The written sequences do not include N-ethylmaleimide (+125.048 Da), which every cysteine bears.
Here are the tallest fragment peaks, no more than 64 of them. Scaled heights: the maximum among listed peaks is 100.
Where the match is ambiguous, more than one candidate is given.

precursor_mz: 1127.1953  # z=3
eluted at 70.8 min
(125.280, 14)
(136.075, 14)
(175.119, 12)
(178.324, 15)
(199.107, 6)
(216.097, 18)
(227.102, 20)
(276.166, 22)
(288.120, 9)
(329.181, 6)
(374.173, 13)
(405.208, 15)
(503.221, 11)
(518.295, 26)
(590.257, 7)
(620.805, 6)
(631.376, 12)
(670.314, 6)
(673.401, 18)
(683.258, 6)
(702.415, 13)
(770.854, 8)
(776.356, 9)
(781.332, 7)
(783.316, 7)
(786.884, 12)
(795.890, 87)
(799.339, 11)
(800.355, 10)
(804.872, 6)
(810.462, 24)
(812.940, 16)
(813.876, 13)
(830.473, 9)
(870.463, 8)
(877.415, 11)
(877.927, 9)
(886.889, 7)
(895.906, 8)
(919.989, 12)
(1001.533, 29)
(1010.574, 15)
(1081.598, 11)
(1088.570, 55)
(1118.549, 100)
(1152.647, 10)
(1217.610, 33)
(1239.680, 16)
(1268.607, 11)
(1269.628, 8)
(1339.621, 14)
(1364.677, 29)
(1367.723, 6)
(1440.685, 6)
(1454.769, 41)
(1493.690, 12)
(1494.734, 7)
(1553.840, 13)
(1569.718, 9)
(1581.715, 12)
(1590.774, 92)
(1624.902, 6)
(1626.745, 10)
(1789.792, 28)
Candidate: SQIDMSHPGTTLATEGYPEFESGNQAILETR, 99%
Calculated mass: 3378.5674 Da
Error: -1.0 ppm
Matched intensity: 60%
Bond coverage: 19 of 30
Neutral mass: 3378.564 Da
Cleavage: one end was not made by the enzyme
Ions assigned: 136.075 = immonium Y | 175.119 = y1 | 199.107 = PE-CO internal | 216.097 = b2 | 227.102 = PE internal | 276.166 = y2 | 288.120 = TEG internal | 329.181 = b3 | 374.173 = PEF internal | 405.208 = y3 | 518.295 = y4 | 631.376 = y5 | 670.314 = b13++ | 702.415 = y6 | 776.356 = b15-H2O++ | 781.332 = b7-H2O | 786.884 = y14-H2O++ | 795.890 = y14++ | 799.339 = b7 | 804.872 = b16-H2O++ | 813.876 = b16++ | 830.473 = y7 | 877.415 = y15++ | 886.889 = b17-NH3++ | 1001.533 = y9 | 1088.570 = y10 | 1217.610 = y11 | 1339.621 = b13 | 1364.677 = y12 | 1440.685 = b14 | 1569.718 = b15 | 1590.774 = y14 | 1626.745 = b16 | 1789.792 = b17

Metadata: Organisms in this study: Yarrowia lipolytica and Rhodotorula toruloides. Recorded for this sample: strain: IFO0880; material: cells; method: label-free data-dependent acquisition, Orbitrap Fusion Lumos. Cleaved with trypsin. The fragmentation method was HCD.